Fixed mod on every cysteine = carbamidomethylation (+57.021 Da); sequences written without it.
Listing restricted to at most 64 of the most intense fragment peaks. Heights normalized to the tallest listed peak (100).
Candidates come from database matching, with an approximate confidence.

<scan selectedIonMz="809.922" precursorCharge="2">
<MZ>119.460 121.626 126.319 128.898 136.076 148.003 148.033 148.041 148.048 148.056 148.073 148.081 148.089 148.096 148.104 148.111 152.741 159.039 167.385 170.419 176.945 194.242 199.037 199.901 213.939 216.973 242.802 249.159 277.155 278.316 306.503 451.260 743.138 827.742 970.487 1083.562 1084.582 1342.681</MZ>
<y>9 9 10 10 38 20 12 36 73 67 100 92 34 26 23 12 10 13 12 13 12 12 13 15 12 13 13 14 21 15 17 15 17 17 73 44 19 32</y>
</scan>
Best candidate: YLSTALFADLFTEK - 0.60; something else - 0.40
Measured neutral mass: 1617.829 Da
Interpreted peaks: [(970.487, "y8"), (1083.562, "y9"), (1342.681, "y12"), (277.155, "b2"), (249.159, "a2"), (136.076, "immonium Y")]

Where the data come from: The protease used was trypsin. Instrument of acquisition: Orbitrap Fusion Lumos. These are deconvoluted peaks, so an ion of higher charge, the precursor included, can appear at its 1+ m/z.